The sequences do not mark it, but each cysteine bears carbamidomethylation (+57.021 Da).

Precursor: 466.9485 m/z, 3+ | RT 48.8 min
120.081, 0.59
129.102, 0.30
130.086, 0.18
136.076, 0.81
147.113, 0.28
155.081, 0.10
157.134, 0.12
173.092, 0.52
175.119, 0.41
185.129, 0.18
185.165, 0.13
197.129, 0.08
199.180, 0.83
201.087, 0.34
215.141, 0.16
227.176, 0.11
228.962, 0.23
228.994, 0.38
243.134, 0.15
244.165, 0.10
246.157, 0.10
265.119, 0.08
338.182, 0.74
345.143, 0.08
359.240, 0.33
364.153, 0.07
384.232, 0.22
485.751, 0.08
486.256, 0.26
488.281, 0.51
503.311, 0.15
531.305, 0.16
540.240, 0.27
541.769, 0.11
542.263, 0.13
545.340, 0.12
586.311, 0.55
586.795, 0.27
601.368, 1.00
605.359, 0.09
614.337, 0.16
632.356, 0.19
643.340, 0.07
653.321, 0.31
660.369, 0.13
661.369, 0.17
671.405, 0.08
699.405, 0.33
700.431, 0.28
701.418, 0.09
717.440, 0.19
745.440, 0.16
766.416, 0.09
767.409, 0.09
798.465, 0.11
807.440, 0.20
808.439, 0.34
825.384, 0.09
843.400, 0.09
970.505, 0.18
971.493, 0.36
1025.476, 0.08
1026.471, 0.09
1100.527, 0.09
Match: LKGGTELVLT(+27.99)LAR (confidence 0.90)
Share of listed intensity explained: 25% | Bond coverage: 7 of 12 | Neutral mass: 1397.824 Da | Stretches of unproven order: L1-E6
Annotated peaks:
175.119  y1
246.157  y2
345.143  int. GGTE
359.240  y3
488.281  y4
586.311  b6
601.368  y5
671.405  a7
699.405  b7
700.431  y6
798.465  b8

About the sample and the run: Conditions of this sample: organism: Metallosphaera javensis; material: whole cells; treatment: none (host monoculture). Protein cleavage by trypsin. Setup: Orbitrap Exploris 480, HCD.